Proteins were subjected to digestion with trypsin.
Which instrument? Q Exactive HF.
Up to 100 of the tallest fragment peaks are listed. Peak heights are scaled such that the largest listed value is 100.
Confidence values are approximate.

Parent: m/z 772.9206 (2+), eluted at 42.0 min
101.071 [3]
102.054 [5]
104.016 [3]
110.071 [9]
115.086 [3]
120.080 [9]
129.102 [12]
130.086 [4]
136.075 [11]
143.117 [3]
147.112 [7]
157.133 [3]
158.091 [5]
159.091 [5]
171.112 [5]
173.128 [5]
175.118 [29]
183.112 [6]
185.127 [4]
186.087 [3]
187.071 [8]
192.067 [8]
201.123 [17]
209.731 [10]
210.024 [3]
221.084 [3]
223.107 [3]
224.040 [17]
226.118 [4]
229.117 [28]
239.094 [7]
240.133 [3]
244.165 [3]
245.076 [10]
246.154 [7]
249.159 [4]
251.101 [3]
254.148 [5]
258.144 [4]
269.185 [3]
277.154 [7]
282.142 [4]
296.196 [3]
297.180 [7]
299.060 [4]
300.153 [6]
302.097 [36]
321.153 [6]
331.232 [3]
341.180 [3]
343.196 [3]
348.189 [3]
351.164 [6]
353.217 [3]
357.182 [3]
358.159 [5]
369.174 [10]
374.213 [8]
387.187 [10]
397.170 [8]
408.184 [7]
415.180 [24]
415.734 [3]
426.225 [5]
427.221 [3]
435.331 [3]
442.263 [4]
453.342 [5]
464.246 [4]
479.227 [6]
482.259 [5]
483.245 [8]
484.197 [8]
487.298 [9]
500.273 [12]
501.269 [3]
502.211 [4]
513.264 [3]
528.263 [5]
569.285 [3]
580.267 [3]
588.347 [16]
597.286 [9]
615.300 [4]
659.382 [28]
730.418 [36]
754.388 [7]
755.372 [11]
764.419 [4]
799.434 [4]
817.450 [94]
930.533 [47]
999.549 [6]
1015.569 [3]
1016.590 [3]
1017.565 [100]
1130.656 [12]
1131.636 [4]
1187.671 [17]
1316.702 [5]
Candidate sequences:
* LDEGLSLSAATLQAR	99%
Molecular formula: C65H113N19O24
Error: +3.9 ppm
Explained intensity: 66%
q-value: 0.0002
Residues whose order the peaks leave open: L1-D2
Peaks accounted for:
immonium Q	101.071
immonium E	102.054
int. GL-28	143.117
y1-17	158.091
int. GL	171.112
y1	175.118
int. EG	187.071
a2	201.123
b2	229.117
int. GLS-18	240.133
int. DE	245.076
y2	246.154
int. GLS	258.144
int. EGL-18	282.142
int. EGL	300.153
int. DEG	302.097
int. TLQ	343.196
b3	358.159
y3	374.213
a4	387.187
b4-18	397.170
b4	415.180
y4	487.298
a5	500.273
b5	528.263
y5	588.347
b6-18	597.286
b6	615.300
y6	659.382
y7	730.418
y8-18	799.434
y8	817.450
y9	930.533
y10-18	999.549
y10	1017.565
y11	1130.656
y12	1187.671
y13	1316.702